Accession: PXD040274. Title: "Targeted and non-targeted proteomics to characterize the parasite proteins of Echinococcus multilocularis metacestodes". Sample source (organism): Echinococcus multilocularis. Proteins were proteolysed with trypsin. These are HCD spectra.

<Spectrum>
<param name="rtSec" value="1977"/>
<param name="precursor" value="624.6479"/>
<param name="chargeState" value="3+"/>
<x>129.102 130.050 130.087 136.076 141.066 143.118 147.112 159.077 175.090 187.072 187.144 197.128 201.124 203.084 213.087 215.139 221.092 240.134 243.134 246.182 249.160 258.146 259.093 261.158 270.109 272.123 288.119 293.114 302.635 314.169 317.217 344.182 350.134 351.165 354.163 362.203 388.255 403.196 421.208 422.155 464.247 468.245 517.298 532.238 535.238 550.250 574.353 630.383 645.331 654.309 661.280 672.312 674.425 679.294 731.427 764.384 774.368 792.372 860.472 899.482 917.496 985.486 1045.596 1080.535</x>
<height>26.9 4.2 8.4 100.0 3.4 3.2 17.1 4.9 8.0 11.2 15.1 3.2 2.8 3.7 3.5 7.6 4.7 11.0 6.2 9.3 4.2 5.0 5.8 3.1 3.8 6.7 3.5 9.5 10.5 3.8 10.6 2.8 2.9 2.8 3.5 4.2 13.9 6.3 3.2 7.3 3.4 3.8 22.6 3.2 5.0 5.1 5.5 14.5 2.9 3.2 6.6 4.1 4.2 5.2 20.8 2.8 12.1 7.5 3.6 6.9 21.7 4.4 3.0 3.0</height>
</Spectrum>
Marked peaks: y1+ +K = 147.11; y2+ +V = 246.18; y3+ +A = 317.22; y4+ +A = 388.26; y5+ +E = 517.30; y6+ +L = 630.38; y7+ +T = 731.43; y8+ +E = 860.47; y9+ +G = 917.50; b2+ +EK = 258.15; b3+ +Y = 421.21; b4+ +E = 550.25; b5+ +E = 679.29; b6+ +L = 792.37; y1-H2O+ = 129.10; y1-NH3+ = 130.09; y9-H2O+ = 899.48; b2-H2O+ = 240.13; b3-H2O+ = 403.20; b4-H2O+ = 532.24; b5-H2O+ = 661.28; b6-H2O+ = 774.37; a6+ = 764.38; GE-CO internal = 159.08; GE internal = 187.07; TL-CO internal = 187.14; TL-H2O internal = 197.13; TL internal = 215.14; YG internal = 221.09; EL internal = 243.13; EE internal = 259.09; GET-H2O internal = 270.11; EAA internal = 272.12; GET internal = 288.12; YE internal = 293.11; LEA internal = 314.17; ETL internal = 344.18; YGE internal = 350.13; YEE internal = 422.16; YEEL internal = 535.24; Imm-Y = 136.08
Likeliest peptide: EKYEELYGETLEAAVK
Posterior probability: 0.99
Other candidates: -
Modifications: none | Elemental formula: C84H130N18O30 | Monoisotopic mass: 1870.9200 Da | Explained intensity: 83% | From protein: Annexin (EmuJ_000925300, A0A068YE52) | Precursor neutral mass: 1870.922 Da | Order not fixed by the main ion series: E1-K2